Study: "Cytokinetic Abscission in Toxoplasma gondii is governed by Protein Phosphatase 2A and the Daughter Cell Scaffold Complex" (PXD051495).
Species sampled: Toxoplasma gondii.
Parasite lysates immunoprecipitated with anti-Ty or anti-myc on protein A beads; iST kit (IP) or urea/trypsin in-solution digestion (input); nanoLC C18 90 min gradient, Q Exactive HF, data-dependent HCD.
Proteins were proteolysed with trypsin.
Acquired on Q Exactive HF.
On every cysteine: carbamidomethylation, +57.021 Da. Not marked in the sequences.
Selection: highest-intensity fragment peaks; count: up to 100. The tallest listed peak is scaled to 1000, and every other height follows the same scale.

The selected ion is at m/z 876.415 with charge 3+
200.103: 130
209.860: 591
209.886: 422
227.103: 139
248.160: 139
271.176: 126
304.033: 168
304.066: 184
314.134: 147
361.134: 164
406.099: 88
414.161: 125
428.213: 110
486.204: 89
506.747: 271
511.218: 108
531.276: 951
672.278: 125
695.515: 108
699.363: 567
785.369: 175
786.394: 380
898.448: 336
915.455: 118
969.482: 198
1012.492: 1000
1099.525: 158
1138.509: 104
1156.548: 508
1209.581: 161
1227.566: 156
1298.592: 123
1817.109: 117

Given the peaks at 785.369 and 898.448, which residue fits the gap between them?
A residue mass of 113.084, that of leucine or isoleucine (L/I), matches the observed gap of 113.079.

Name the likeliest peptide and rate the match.
AGAVEEDLLASSDAAAGSPESPAPGETK
ID confidence: 99%

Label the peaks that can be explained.
* 200.10 = b3
* 227.10 = PE internal
* 248.16 = y2
* 314.13 = SPE internal
* 361.13 = ASSD internal
* 428.21 = b5
* 506.75 = y10^2
* 531.28 = y5
* 672.28 = b7
* 699.36 = y7
* 785.37 = b8
* 786.39 = y8
* 898.45 = b9
* 915.46 = y9
* 969.48 = b10
* 1012.49 = y10
* 1099.53 = y11
* 1156.55 = y12
* 1209.58 = y13-H2O
* 1227.57 = y13